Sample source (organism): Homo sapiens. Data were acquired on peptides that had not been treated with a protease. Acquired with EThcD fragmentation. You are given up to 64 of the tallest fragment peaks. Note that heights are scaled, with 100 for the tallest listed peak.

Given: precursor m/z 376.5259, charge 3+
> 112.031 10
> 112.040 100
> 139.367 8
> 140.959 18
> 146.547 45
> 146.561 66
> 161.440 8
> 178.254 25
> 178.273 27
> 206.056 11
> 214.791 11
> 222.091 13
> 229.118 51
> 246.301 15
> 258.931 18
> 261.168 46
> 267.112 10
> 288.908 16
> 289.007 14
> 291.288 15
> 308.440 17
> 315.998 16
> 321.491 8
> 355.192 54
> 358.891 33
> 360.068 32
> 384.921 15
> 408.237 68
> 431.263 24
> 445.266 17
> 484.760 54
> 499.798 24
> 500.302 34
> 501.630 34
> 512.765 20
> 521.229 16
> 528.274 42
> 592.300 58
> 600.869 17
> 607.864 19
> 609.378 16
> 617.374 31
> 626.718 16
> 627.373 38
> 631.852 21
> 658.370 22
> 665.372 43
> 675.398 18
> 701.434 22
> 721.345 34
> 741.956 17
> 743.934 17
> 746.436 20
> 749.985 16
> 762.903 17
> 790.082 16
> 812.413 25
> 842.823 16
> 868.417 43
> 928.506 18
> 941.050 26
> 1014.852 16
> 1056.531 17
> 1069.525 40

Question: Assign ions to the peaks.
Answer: z5 at 592.30, z6 +E at 721.35, z7 +F at 868.42, z8^2 +R at 512.77, c2 +SR at 261.17, c3 +F at 408.24, c5 +EK at 665.37, c6 +M[Oxidation] at 812.41, c7^2 +R at 484.76, c8^2 +S at 528.27, precursor-CH4SO^3 at 355.19

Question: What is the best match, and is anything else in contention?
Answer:
  SRFEKM[Oxidation]RSA (confidence 99%)

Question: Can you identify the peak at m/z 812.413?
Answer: At m/z 812.413: c6, corresponding to the first 6 residues (SRFEKM), charge 1+.

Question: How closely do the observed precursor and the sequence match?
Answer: Compared with the calculated m/z (376.5257), the error amounts to +0.5 ppm.